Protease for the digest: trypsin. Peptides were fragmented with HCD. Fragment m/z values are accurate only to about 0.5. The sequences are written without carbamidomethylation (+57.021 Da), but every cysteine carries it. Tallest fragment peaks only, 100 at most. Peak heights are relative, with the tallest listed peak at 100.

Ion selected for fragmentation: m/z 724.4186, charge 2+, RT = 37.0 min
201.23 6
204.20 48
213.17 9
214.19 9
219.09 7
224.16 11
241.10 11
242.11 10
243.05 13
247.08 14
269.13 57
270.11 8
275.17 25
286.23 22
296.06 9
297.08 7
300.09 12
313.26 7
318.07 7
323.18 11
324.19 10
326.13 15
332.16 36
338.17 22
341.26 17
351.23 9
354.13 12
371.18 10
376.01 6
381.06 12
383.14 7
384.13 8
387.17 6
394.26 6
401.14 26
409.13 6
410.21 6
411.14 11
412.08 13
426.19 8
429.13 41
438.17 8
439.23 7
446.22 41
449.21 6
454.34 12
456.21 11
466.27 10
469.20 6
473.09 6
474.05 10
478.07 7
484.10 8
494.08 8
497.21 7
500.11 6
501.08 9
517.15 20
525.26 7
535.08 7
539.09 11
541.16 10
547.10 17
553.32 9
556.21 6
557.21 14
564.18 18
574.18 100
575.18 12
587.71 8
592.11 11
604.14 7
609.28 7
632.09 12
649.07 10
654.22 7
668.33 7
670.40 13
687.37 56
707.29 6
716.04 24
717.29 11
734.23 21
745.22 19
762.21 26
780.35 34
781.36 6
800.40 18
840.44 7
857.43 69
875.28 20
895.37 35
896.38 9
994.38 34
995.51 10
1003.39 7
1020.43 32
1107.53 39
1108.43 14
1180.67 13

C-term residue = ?
That is arginine (R).

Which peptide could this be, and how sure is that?
1. KLVLVDGNSLAYR: 99%

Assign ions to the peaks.
b(2)-H2O = 224.16 | b(2) = 242.11 | a(3) = 313.26 | b(3)-H2O = 323.18 | y(2) = 338.17 | b(3) = 341.26 | y(3) = 409.13 | b(4) = 454.34 | b(5) = 553.32 | y(5) = 609.28 | b(6) = 668.33 | y(7) = 780.35 | y(7) M+1 = 781.36 | y(8) = 895.37 | y(8) M+1 = 896.38 | y(9) = 994.38 | y(9) M+1 = 995.51 | y(10) = 1107.53 | y(10) M+1 = 1108.43

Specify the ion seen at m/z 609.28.
The ion y(5) gives the peak at m/z 609.28; it corresponds to the last 5 residues (SLAYR), charge 1+.